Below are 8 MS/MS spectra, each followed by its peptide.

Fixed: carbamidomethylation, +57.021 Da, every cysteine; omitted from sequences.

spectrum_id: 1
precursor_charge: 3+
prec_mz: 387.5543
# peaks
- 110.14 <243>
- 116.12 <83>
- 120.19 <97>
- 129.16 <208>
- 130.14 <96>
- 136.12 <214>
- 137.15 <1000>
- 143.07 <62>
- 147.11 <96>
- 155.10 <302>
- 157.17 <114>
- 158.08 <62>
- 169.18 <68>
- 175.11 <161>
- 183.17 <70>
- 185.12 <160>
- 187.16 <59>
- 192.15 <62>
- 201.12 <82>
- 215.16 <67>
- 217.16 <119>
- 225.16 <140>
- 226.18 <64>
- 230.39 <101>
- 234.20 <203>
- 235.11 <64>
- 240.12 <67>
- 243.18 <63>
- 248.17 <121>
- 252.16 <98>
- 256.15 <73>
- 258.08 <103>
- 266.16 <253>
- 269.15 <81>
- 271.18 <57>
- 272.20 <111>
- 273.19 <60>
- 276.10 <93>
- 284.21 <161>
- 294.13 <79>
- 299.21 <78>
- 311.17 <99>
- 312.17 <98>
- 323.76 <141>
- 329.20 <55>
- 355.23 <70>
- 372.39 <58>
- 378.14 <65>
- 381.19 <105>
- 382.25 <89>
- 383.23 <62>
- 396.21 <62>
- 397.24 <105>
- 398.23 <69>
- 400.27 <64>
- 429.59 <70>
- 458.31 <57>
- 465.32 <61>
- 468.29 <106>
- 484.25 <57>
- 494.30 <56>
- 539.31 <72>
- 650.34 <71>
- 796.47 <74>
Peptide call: LDK(+8.01)EQAALEK(+8.01)
Chance of being right: 99%
Could also be: none in contention
Monoisotopic mass: 1159.6420 Da
From protein: Coiled-coil domain-containing protein 93 (CCDC93, Q567U6)
Marked peaks: 137.15 y1-H2O+, 155.10 y1+, 201.12 a2+, 266.16 y2-H2O+, 284.21 y2+, 397.24 y3+, 468.29 y4+, 494.30 b4+, 539.31 y5+, 796.47 y7+

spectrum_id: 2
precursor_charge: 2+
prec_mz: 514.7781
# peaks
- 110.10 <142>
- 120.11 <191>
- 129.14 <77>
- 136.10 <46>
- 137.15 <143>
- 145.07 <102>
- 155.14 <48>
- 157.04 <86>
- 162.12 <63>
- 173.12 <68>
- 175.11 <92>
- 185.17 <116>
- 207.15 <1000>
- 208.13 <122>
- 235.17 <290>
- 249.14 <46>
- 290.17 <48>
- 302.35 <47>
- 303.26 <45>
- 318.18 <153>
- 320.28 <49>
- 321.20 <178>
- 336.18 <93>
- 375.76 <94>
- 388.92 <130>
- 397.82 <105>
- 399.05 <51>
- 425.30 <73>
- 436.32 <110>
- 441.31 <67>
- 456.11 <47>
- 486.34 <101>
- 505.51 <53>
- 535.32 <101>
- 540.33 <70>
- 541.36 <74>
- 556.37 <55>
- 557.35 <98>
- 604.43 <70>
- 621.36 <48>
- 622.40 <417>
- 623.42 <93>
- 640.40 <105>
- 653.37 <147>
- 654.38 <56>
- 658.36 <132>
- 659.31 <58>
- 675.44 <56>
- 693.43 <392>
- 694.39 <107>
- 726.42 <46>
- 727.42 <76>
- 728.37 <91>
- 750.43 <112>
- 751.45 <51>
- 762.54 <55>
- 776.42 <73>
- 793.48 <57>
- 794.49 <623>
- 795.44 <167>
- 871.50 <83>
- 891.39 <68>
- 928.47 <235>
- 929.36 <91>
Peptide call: SFTASVDR(+10.01)K(+8.01)
Chance of being right: 99%
Could also be: none in contention
Monoisotopic mass: 1027.5417 Da
From protein: Nucleolar protein 11 (NOL11, Q9H8H0)
Marked peaks: 120.11 F immonium, 137.15 y1-H2O+, 155.14 y1+, 207.15 a2+, 235.17 b2+, 318.18 b3-H2O+, 321.20 y2+, 336.18 b3+, 388.92 y7-H2O++, 397.82 y7++, 436.32 y3+, 535.32 y4+, 604.43 y5-H2O+, 622.40 y5+, 623.42 y5+ isotope, 675.44 y6-H2O+, 693.43 y6+, 694.39 y6+ isotope, 776.42 y7-H2O+, 794.49 y7+, 795.44 y7+ isotope

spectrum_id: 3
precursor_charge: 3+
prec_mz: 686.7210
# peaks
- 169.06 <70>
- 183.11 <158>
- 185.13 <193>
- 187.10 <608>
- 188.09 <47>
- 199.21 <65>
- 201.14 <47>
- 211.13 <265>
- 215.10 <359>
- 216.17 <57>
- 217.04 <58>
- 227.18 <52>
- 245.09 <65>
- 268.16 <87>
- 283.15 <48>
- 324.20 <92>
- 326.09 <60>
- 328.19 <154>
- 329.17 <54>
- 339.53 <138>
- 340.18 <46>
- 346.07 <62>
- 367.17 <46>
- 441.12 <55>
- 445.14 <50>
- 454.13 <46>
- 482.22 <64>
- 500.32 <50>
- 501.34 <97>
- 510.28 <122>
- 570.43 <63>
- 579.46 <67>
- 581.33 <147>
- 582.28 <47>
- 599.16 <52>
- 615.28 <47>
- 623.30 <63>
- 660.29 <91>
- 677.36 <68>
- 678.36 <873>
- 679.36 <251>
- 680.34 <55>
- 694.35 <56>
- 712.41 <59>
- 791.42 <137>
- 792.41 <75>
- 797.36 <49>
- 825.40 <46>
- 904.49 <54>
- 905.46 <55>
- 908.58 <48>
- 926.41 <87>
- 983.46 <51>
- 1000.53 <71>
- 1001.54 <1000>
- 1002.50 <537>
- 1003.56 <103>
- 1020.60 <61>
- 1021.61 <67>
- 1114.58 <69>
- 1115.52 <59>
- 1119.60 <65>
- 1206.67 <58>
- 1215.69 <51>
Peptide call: TLLATVDETIPLLPASTHR(+10.01)
Chance of being right: 99%
Could also be: none in contention
Monoisotopic mass: 2057.1396 Da
From protein: Focal adhesion kinase 1 (PTK2, Q05397)
Marked peaks: 185.13 y1+, 187.10 a2+, 215.10 b2+, 328.19 b3+, 339.53 y6++, 500.32 b5+, 501.34 y9++, 510.28 y4+, 581.33 y5+, 582.28 y5+ isotope, 660.29 y6-H2O+, 678.36 y6+, 679.36 y6+ isotope, 791.42 y7+, 792.41 y7+ isotope, 825.40 b8-H2O+, 904.49 y8+, 926.41 b9-H2O+, 1001.54 y9+, 1002.50 y9+ isotope, 1114.58 y10+, 1115.52 y10+ isotope, 1215.69 y11+

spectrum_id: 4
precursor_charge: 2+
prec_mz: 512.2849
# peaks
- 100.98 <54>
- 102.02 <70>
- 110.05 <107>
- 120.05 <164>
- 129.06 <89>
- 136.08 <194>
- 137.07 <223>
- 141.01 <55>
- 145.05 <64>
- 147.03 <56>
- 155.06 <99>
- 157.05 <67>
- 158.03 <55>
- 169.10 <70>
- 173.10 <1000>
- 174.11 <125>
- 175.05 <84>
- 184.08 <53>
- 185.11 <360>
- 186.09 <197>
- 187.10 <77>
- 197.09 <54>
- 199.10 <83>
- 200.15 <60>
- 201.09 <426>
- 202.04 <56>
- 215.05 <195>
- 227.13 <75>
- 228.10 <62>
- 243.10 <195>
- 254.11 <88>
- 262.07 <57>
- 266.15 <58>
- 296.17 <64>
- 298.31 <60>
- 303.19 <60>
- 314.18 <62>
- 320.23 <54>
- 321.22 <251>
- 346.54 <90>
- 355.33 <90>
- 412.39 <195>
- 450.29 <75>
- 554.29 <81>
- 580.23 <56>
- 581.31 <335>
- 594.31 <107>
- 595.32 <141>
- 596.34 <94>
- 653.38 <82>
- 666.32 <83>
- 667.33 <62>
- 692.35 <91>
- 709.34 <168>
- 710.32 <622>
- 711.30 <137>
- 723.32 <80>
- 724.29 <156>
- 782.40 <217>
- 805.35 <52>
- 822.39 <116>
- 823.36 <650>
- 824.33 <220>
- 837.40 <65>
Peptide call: SLLEMEK(+8.01)R(+10.01)
Chance of being right: 99%
Could also be: none in contention
Monoisotopic mass: 1022.5549 Da
From protein: Protein phosphatase 1 regulatory subunit 12A (PPP1R12A, O14974)
Marked peaks: 173.10 a2+, 184.08 b2-NH3+, 185.11 y1+, 201.09 b2+, 296.17 b3-H2O+, 303.19 y2-H2O+, 314.18 b3+, 321.22 y2+, 412.39 y6++, 450.29 y3+, 581.31 y4+, 692.35 y5-H2O+, 710.32 y5+, 711.30 y5+ isotope, 805.35 y6-H2O+, 822.39 b7-NH3+, 823.36 y6+, 824.33 y6+ isotope

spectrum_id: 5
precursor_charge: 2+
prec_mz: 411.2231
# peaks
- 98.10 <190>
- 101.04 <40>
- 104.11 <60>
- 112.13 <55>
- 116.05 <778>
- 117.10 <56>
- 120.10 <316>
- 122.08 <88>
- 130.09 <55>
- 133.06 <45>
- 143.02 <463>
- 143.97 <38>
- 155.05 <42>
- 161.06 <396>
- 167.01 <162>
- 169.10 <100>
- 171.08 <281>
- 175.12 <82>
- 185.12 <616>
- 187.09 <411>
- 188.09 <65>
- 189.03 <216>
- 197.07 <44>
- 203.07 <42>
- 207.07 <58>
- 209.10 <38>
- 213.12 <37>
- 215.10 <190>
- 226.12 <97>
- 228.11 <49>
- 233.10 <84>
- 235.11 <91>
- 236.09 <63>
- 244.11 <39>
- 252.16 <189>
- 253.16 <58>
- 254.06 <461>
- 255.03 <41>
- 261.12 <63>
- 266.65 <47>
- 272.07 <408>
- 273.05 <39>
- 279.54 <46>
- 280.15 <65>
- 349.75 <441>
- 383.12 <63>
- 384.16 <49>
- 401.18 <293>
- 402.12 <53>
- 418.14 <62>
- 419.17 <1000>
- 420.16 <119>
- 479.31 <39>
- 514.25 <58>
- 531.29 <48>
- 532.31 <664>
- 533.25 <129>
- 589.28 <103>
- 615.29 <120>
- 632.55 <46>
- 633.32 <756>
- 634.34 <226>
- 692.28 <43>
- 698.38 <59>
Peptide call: STTLFSR(+10.01)
Chance of being right: 99%
Could also be: none in contention
Monoisotopic mass: 820.4318 Da
From protein: ATP-citrate synthase (ACLY, P53396)
Marked peaks: 120.10 F immonium, 161.06 a2+, 167.01 y1-H2O+, 171.08 b2-H2O+, 185.12 y1+, 189.03 b2+, 254.06 y2-H2O+, 266.65 y4++, 272.07 y2+ or b3-H2O+, 401.18 y3-H2O+, 419.17 y3+, 420.16 y3+ isotope, 514.25 y4-H2O+, 532.31 y4+, 533.25 y4+ isotope, 615.29 y5-H2O+, 633.32 y5+, 634.34 y5+ isotope

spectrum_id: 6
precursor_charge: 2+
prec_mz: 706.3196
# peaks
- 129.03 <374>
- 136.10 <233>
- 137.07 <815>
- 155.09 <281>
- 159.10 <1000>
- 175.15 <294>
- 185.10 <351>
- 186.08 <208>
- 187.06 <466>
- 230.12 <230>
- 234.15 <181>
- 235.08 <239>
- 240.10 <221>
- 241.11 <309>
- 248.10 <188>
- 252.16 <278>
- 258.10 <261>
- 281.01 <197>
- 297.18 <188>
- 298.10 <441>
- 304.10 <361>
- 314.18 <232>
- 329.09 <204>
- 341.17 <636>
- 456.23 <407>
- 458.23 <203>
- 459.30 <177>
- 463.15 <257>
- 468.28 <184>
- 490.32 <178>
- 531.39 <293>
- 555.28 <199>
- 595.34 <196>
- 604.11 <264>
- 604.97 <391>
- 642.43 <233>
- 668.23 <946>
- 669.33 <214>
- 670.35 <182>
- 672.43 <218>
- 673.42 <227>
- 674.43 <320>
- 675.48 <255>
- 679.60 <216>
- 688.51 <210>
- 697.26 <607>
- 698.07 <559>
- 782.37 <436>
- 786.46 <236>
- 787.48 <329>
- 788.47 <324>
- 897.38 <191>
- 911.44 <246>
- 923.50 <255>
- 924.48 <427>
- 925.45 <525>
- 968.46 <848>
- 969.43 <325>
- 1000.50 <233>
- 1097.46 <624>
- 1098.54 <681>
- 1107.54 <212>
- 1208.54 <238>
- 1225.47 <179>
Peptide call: SVQEGENPDDGVR(+10.01)
Chance of being right: 99%
Could also be: none in contention
Monoisotopic mass: 1410.6251 Da
From protein: RNA-binding protein 34 (RBM34, P42696)
Marked peaks: 159.10 a2+, 185.10 y1+, 187.06 b2+, 297.18 b3-H2O+, 298.10 b3-NH3+, 341.17 y3+, 456.23 y4+, 668.23 y6+, 669.33 y6+ isotope, 697.26 parent-H2O++, 782.37 y7+, 911.44 y8+, 968.46 y9+, 969.43 y9+ isotope, 1097.46 y10+, 1225.47 y11+

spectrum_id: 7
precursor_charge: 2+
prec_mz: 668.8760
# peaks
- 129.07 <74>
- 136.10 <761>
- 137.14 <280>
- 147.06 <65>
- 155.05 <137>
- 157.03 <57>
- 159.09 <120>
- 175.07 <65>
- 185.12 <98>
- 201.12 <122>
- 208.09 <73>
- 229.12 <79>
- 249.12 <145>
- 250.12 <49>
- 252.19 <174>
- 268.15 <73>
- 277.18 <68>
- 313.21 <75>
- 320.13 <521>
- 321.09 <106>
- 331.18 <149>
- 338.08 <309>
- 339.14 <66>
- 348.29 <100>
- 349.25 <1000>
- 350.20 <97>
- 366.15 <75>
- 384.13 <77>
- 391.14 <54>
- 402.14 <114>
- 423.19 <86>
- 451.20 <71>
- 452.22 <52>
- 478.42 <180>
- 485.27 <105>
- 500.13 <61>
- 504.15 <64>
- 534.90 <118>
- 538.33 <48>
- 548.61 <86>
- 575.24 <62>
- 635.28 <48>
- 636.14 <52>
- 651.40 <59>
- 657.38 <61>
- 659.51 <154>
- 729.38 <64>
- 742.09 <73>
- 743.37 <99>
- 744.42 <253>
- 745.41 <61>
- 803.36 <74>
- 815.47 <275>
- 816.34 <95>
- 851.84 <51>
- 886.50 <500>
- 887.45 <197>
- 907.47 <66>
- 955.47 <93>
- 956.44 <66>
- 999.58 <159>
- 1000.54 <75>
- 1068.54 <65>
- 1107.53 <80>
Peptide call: SSYIAASTAK(+8.01)PPK(+8.01)
Chance of being right: 99%
Could also be: none in contention
Monoisotopic mass: 1335.7369 Da
From protein: tRNA (guanine(27)-N(2))-dimethyltransferase (TRMT1L, Q7Z2T5)
Marked peaks: 136.10 Y immonium, 147.06 a2+, 155.05 y1+, 157.03 b2-H2O+, 175.07 b2+, 252.19 y2+, 320.13 b3-H2O+, 331.18 y3-H2O+, 338.08 b3+, 349.25 y3+, 350.20 y3+ isotope, 423.19 a4+, 451.20 b4+, 485.27 y4+, 504.15 b5-H2O+, 538.33 y5-H2O+, 575.24 b6-H2O+, 657.38 y6+, 744.42 y7+, 745.41 y7+ isotope, 815.47 y8+, 816.34 y8+ isotope, 886.50 y9+, 887.45 y9+ isotope, 999.58 y10+, 1000.54 y10+ isotope, 1068.54 b11-NH3+

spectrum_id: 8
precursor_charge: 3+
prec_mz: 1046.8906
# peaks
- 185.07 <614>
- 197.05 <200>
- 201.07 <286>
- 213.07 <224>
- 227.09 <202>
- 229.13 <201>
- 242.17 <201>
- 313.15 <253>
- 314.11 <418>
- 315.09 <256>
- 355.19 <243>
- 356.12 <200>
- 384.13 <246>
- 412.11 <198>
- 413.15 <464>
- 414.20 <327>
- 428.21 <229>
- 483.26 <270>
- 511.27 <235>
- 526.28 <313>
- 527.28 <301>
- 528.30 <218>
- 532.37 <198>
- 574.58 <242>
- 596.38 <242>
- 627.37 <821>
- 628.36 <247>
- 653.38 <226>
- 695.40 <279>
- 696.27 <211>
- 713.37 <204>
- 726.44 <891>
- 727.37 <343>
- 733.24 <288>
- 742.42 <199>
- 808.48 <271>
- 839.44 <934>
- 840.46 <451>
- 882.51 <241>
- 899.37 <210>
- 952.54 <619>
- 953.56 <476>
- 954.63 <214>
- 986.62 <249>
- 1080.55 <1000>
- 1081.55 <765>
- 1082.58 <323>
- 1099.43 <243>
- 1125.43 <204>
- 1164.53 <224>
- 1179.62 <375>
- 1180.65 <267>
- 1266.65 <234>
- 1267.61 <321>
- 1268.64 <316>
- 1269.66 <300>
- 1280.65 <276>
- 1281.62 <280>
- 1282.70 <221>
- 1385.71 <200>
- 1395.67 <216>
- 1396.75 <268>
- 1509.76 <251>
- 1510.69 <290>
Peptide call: VISNLSVWSSEQDLANDTVQLLVTLVER(+10.01)
Chance of being right: 99%
Could also be: none in contention
Monoisotopic mass: 3137.6484 Da
From protein: Exportin-4 (XPO4, Q9C0E2)
Marked peaks: 185.07 y1+, 213.07 b2+, 314.11 y2+, 413.15 y3+, 526.28 y4+, 596.38 b6-H2O+, 627.37 y5+, 628.36 y5+ isotope, 695.40 b7-H2O+, 713.37 b7+, 726.44 y6+, 727.37 y6+ isotope, 839.44 y7+, 840.46 y7+ isotope, 882.51 b8-NH3+, 899.37 b8+, 952.54 y8+, 953.56 y8+ isotope, 986.62 b9+, 1080.55 y9+, 1081.55 y9+ isotope, 1179.62 y10+, 1180.65 y10+ isotope, 1280.65 y11+, 1281.62 y11+ isotope, 1395.67 y12+, 1509.76 y13+, 1510.69 y13+ isotope

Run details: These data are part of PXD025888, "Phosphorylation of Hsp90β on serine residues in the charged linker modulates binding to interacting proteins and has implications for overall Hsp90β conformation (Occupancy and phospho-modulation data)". The sample comes from Homo sapiens. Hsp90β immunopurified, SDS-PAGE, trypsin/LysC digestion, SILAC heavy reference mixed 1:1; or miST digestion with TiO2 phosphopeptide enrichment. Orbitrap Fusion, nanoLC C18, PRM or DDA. Acquired on Orbitrap Fusion. Fragments were measured at unit resolution, so match them within 0.5 m/z.